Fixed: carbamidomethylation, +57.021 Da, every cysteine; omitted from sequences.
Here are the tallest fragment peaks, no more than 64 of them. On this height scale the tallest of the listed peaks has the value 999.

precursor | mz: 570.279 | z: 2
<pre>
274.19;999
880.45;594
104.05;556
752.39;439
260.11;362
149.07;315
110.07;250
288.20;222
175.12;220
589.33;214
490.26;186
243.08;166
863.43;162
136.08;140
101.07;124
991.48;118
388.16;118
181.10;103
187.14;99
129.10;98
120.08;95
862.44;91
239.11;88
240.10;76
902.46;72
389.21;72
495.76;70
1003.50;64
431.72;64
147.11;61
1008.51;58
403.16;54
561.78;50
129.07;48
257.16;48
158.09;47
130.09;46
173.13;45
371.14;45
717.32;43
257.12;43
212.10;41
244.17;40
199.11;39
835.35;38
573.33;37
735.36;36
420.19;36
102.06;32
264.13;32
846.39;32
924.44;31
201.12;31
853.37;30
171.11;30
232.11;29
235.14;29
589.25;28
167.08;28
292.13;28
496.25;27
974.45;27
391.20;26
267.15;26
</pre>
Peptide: MQQYVTDVR
Conf.: 99%
Close rivals: none found
PTMs: none
Molecular formula: C48H78N14O16S
Calculated monoisotopic mass: 1138.5441 Da
Protein: Dynein axonemal heavy chain 12 (DNAH12, Q6ZR08)
Protein positions: 635-643
Precursor neutral mass: 1138.543 Da
Stretches of unproven order: none
Fragment assignments:
mz,ion
175.12,y1
274.19,y2
389.21,y3
490.26,y4
589.33,y5
752.39,y6
880.45,y7
1008.51,y8
260.11,b2
388.16,b3
158.09,y1-NH3
257.16,y2-NH3
862.44,y7-H2O
863.43,y7-NH3
431.72,y7-H2O^2+
991.48,y8-NH3
495.76,y8-H2O^2+
496.25,y8-NH3^2+
243.08,b2-NH3
371.14,b3-NH3
232.11,a2
173.13,int. VT-CO
201.12,int. VT
257.12,int. QQ
264.13,int. QY-CO
292.13,int. QY
391.20,int. QYV
420.19,int. QQY
101.07,imm(Q)
104.05,imm(M)
136.08,imm(Y)

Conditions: The material is from Homo sapiens. Conditions of this sample: material: ejaculated spermatozoa. For digestion, trypsin was used. The method of fragmentation was HCD.